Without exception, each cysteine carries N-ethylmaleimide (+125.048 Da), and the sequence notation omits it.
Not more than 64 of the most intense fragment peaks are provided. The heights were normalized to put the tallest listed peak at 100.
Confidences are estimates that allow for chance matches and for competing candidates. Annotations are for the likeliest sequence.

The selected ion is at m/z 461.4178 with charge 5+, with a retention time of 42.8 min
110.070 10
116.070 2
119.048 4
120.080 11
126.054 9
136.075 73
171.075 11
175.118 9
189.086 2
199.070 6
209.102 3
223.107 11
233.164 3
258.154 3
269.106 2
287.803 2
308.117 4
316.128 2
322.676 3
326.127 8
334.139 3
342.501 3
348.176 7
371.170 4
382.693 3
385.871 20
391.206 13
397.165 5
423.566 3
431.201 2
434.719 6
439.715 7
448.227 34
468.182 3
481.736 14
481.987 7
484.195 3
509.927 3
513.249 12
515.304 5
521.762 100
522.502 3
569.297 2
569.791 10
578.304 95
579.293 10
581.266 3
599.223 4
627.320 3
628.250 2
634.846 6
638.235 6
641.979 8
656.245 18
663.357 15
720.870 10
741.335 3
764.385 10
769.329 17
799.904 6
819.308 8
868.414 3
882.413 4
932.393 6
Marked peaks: 175.118 = y1 +R; 515.304 = y4 +SPR; 258.154 = y4²⁺; 322.676 = y5²⁺ +E; 391.206 = y6²⁺ +H; 448.227 = y7²⁺ +N; 521.762 = y8²⁺ +F; 348.176 = y8³⁺; 578.304 = y9²⁺ +L; 385.871 = y9³⁺; 634.846 = y10²⁺ +I; 423.566 = y10³⁺; 663.357 = y11²⁺ +G; 720.870 = y12²⁺ +N[Deamidated]; 764.385 = y13²⁺ +S; 509.927 = y13³⁺; 799.904 = y14²⁺ +A; 579.293 = y15³⁺ +H; 641.979 = y17³⁺ +GM; 627.320 = y5-NH3; 382.693 = y6-NH3²⁺; 439.715 = y7-NH3²⁺; 513.249 = y8-NH3²⁺; 569.297 = y9-H2O²⁺; 569.791 = y9-NH3²⁺; 199.070 = b2-H2O; 189.086 = a2; 209.102 = int HA; 269.106 = int MH; 326.127 = int GMH; 397.165 = int GMHA; 468.182 = int NHES; 110.070 = Imm-H; 120.080 = Imm-F; 136.075 = Imm-Y
Peptide call: ESYGMHASN[Deamidated]GILFNHESPRR
ID confidence: 0.99
Monoisotopic mass: 2302.0549 Da
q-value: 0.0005
Measured neutral mass: 2302.053 Da
Order taken from the database: E1-Y3, G4-M5, S17-R19

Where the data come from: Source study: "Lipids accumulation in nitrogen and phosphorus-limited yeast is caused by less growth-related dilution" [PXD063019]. Species listed for the study: Yarrowia lipolytica and Rhodotorula toruloides. Experimental condition: strain: IFO0880; material: cells; method: label-free data-dependent acquisition, Orbitrap Fusion Lumos. enzyme=trypsin. Precursor fragmentation: HCD.